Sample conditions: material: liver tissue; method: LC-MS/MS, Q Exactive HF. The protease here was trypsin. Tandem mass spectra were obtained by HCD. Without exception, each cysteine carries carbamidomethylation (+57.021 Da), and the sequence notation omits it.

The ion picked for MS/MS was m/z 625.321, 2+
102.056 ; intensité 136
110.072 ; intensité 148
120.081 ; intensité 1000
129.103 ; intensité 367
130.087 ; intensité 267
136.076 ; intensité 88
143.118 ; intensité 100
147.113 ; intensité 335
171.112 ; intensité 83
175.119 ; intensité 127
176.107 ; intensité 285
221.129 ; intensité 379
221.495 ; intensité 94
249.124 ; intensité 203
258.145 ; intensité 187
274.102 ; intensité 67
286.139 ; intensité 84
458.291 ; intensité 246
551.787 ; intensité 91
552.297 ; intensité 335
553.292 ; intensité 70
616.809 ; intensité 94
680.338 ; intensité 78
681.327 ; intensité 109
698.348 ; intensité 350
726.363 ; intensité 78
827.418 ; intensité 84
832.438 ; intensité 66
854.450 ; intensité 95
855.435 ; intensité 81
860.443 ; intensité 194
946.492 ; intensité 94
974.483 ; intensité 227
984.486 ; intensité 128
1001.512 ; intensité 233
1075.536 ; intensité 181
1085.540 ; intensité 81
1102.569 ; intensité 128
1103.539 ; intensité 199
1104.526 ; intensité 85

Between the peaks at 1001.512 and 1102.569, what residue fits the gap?
With a residue mass of 101.048, threonine (T) matches the gap of 101.057.

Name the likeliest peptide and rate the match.
FTFRPPNNEK 0.99

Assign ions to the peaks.
102.06 [Imm-E]; 120.08 [Imm-F]; 129.10 [y1-H2O+]; 130.09 [y1-NH3+]; 147.11 [y1+]; 221.13 [a2+]; 249.12 [b2+]; 258.15 [y2-H2O+]; 551.79 [y9++]; 552.30 [b4+]; 616.81 [parent-NH3++]; 680.34 [y6-H2O+]; 681.33 [y6-NH3+]; 698.35 [y6+]; 854.45 [y7+]; 860.44 [b7+]; 946.49 [a8+]; 974.48 [b8+]; 984.49 [y8-NH3+]; 1001.51 [y8+]; 1075.54 [a9+]; 1085.54 [y9-NH3+]; 1102.57 [y9+]; 1103.54 [b9+]

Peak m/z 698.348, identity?
mz=698.348; ion=y6+; description=the last 6 residues (PPNNEK), charge 1+

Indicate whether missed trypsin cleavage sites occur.
No site was missed.

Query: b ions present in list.
b2, b4, b7, b8 and b9.